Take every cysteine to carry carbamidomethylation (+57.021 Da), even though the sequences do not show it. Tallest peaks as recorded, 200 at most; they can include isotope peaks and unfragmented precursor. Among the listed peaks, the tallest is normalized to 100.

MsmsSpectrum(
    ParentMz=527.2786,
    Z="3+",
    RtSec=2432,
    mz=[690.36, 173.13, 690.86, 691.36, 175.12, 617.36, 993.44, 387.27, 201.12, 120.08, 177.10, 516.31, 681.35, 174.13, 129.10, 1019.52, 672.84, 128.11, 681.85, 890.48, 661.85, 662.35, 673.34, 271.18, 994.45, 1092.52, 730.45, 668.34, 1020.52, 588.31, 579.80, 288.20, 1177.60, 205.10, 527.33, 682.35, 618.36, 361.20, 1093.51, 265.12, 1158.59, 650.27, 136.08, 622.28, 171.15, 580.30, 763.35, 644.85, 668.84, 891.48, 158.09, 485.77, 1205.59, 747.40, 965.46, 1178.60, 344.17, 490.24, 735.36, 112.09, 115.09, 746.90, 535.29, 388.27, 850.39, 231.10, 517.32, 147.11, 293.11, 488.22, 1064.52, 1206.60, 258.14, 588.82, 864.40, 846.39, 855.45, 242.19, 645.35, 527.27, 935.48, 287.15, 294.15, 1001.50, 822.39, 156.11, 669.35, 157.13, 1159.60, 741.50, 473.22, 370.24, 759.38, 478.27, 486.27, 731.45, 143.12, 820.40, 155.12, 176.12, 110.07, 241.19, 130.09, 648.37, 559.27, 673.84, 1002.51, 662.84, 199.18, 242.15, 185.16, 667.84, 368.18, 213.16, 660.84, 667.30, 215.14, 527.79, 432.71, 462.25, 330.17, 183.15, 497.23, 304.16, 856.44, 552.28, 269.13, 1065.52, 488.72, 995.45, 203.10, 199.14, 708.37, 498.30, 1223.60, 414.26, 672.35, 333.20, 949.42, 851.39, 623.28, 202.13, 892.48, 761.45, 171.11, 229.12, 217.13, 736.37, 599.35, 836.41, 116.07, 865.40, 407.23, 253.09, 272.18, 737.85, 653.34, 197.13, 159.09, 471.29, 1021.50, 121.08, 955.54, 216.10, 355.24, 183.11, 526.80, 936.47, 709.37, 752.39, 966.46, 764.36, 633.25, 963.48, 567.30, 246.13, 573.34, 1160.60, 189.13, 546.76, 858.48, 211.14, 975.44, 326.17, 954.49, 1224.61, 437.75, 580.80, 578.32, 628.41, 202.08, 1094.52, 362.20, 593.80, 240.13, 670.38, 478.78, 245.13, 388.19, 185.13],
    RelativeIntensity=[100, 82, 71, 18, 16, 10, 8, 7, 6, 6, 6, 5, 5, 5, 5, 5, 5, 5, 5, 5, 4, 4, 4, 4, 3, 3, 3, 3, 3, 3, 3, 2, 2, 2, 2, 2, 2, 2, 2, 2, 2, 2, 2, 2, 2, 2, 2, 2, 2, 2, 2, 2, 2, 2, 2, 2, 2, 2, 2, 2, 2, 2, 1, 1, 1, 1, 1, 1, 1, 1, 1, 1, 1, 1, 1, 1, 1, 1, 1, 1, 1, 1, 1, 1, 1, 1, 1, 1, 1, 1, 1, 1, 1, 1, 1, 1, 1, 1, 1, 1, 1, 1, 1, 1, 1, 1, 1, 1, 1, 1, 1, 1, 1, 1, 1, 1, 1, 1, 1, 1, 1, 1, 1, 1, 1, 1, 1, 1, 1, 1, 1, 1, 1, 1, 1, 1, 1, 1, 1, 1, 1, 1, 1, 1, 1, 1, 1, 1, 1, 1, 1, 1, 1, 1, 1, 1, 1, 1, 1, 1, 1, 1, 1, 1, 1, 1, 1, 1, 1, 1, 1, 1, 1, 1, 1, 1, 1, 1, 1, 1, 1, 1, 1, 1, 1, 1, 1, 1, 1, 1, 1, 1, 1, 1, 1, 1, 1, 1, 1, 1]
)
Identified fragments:
- 175.12: y1
- 288.20: y2
- 387.27: y3
- 516.31: y4
- 617.36: y5
- 730.45: y6
- 890.48: y7
- 1019.52: y8
- 588.31: y9²⁺
- 661.85: y10²⁺
- 746.90: y12²⁺
- 201.12: b2
- 258.14: b3
- 690.36: b6
- 850.39: b7
- 1064.52: b9
- 158.09: y1-NH3
- 271.18: y2-NH3
- 370.24: y3-NH3
- 498.30: y4-H2O
- 599.35: y5-H2O
- 1001.50: y8-H2O
- 1158.59: y9-NH3
- 579.80: y9-NH3²⁺
- 681.35: y11-H2O²⁺
- 183.11: b2-H2O
- 240.13: b3-H2O
- 672.35: b6-H2O
- 173.13: a2
- 822.39: a7
- 143.12: internal IG-CO
- 171.11: internal IG
- 177.10: internal GF-CO
- 185.16: internal VI-CO
- 197.13: internal LT-H2O
- 203.10: internal TE-CO
- 205.10: internal GF
- 213.16: internal VI
- 215.14: internal LT
- 229.12: internal EV
- 231.10: internal TE
- 330.17: internal TEV
- 361.20: internal GFR
- 490.24: internal GFRE
- 112.09: imm R-NH3
- 120.08: imm F
- 121.08: imm F M+1
- 174.13: a2 M+1
- 176.12: y1 M+1
- 202.13: b2 M+1
- 272.18: y2-NH3 M+1
- 362.20: internal GFR M+1
- 388.27: y3 M+1
- 517.32: y4 M+1
- 580.30: y9-NH3²⁺ M+1
- 580.80: y9-NH3²⁺ M+2
- 588.82: y9²⁺ M+1
- 618.36: y5 M+1
- 662.35: y10²⁺ M+1
- 681.85: y11-H2O²⁺ M+1
- 682.35: y11-H2O²⁺ M+2
- 691.36: b6 M+1
- 731.45: y6 M+1
- 747.40: y12²⁺ M+1
- 851.39: b7 M+1
- 891.48: y7 M+1
- 892.48: y7 M+2
- 1002.51: y8-H2O M+1
- 1020.52: y8 M+1
- 1065.52: b9 M+1
- 1159.60: y9-NH3 M+1
- 1160.60: y9-NH3 M+2
Suggested sequence: SIGFRECLTEVIR 0.99
Mass error: -3.1 ppm
Measured neutral mass: 1578.814 Da

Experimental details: Experimental condition: run type: standard. Precursors were fragmented using HCD. The peptides are synthetic standards.